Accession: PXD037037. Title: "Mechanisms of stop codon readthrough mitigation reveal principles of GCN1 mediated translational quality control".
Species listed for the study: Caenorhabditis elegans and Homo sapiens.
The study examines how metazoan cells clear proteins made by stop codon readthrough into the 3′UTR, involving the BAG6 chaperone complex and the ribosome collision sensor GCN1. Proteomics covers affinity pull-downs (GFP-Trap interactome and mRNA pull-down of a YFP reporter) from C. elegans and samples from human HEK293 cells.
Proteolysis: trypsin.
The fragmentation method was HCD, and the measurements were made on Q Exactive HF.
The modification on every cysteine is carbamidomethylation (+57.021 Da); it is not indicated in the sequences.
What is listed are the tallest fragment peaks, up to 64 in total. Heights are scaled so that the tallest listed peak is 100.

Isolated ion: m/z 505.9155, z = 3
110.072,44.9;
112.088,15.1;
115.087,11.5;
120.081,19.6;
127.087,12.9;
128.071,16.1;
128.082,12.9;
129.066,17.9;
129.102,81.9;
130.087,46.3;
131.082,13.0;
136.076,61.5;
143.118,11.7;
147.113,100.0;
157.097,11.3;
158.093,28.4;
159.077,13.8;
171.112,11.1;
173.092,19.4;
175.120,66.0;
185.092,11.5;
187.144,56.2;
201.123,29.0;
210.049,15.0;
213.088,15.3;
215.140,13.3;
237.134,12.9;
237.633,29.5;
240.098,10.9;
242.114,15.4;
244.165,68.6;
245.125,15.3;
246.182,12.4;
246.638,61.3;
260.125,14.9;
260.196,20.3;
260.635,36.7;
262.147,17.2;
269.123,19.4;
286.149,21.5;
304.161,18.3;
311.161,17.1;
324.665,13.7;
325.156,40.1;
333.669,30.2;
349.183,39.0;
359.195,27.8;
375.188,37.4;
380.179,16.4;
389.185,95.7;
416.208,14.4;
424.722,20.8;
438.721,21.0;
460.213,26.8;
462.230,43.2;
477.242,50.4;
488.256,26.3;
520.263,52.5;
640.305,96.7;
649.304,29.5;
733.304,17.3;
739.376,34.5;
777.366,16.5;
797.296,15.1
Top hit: ERPHEQVYQSSR - 99%
Calculated mass: 1514.7226 Da | Cleavages seen: 8 of 11 | Protein match: Acetylcholine regulator unc-18 (unc-18, P34815) | Neutral mass: 1514.725 Da | Residues whose order the peaks leave open: E1-R2, P3-H4
Identified fragments: {"110.072": "Imm-H", "112.088": "Imm-R-NH3", "136.076": "Imm-Y", "158.093": "y1-NH3", "175.120": "y1", "245.125": "y2-NH3", "260.635": "b4++", "269.123": "b2-NH3", "286.149": "b2", "325.156": "b5++", "349.183": "y3", "380.179": "b6-H2O++", "389.185": "b6++", "438.721": "b7++", "460.213": "y4-NH3", "477.242": "y4", "520.263": "b4", "640.305": "y5", "649.304": "b5", "739.376": "y6", "777.366": "b6"}